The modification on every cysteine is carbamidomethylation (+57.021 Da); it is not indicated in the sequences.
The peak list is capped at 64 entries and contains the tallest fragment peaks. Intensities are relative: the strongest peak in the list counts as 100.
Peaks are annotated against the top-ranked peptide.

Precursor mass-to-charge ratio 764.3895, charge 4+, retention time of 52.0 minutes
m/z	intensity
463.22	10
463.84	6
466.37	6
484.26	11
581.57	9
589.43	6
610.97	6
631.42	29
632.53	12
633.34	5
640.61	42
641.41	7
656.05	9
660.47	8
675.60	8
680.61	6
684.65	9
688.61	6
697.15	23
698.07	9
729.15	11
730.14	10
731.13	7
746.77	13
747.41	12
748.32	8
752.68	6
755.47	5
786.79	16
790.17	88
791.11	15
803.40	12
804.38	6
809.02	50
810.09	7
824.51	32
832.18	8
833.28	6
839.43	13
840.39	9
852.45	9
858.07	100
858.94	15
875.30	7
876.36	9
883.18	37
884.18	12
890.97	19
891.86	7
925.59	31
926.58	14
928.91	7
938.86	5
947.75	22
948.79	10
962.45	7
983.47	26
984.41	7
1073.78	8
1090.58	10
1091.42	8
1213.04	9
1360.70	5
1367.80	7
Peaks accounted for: 484.26 is b5, 589.43 is y5, 631.42 is b6, 632.53 is b6 iso1, 640.61 is y11^2, 656.05 is y17^3, 688.61 is y6, 697.15 is y12^2, 790.17 is y13^2, 803.40 is y7, 804.38 is y7 iso1, 809.02 is y21^3, 832.18 is b15^2, 839.43 is y14^2, 858.07 is y22^3, 875.30 is b8, 883.18 is y15^2, 890.97 is y23^3, 947.75 is y16^2, 962.45 is b9, 983.47 is y17^2, 1090.58 is b10 or y19^2, 1213.04 is y21^2, 1360.70 is b13-NH3
Rank 1: APDTVFPFSQAESVWLPNHKDVLETAR [0.99]
Monoisotopic mass: 3053.5247 Da | Cleavages seen: 15 of 26 | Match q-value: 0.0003 | Precursor neutral mass: 3053.529 Da | Residues whose order the peaks leave open: A1-T4, P7-F8, P17-K20, L23-R27

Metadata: Source species: Bacillus subtilis subsp. subtilis str. 168. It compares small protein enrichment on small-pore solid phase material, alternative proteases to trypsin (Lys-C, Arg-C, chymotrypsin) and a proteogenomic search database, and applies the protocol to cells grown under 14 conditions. Sample details: strain: 168 trp+; material: cells (intracellular proteins); extract: Arg-C digest; method: LTQ Orbitrap Elite, CID. Proteins were subjected to digestion with trypsin. Dissociation method: CID. Low-resolution MS/MS; allow 0.5 m/z on fragment masses.